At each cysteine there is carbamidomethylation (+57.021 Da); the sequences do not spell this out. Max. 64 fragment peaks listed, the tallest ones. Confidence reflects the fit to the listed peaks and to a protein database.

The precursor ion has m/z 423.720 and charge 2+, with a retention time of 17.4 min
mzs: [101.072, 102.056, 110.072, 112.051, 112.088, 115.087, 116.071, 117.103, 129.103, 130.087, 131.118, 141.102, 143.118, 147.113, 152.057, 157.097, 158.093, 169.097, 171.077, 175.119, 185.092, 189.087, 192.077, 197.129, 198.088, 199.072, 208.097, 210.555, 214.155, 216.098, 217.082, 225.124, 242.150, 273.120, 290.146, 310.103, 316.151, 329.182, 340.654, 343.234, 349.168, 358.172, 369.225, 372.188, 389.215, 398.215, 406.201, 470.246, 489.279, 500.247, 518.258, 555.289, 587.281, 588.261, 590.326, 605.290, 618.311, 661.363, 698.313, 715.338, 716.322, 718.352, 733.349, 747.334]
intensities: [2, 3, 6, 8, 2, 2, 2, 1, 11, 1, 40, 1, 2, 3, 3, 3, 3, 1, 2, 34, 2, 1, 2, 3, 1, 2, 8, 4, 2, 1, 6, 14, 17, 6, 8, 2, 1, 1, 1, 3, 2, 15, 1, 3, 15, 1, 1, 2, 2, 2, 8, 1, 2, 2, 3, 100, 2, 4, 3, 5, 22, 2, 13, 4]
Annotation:
ion	m/z
immonium Q	101.072
immonium E	102.056
immonium R-NH3	112.088
y1-NH3	158.093
y1	175.119
internal-SE-CO	189.087
internal-QS-H2O	198.088
internal-SE-H2O	199.072
a2	214.155
internal-QS	216.098
internal-SE	217.082
b2-NH3	225.124
b2	242.150
y2-NH3	273.120
y2	290.146
internal-SEV	316.151
b3	329.182
y6-H2O++	358.172
y3-NH3	372.188
y3	389.215
y4-H2O	500.247
y4	518.258
y5-H2O	587.281
y5-NH3	588.261
y5	605.290
y6-H2O	715.338
y6-NH3	716.322
y6	733.349
Sequence: LQSEVDR
Confidence: 99%
Competing matches: none
PTMs: none; Chemical formula: C34H59N11O14; Explained intensity: 67%; Cleavages seen: 6 of 6; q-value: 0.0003

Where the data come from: The biological material was derived from Macrostomum lignano. The sample: strain: DV1; material: tail tissue; extract: deglycosylated. Digestion: trypsin. Run on Q Exactive, fragmented with HCD.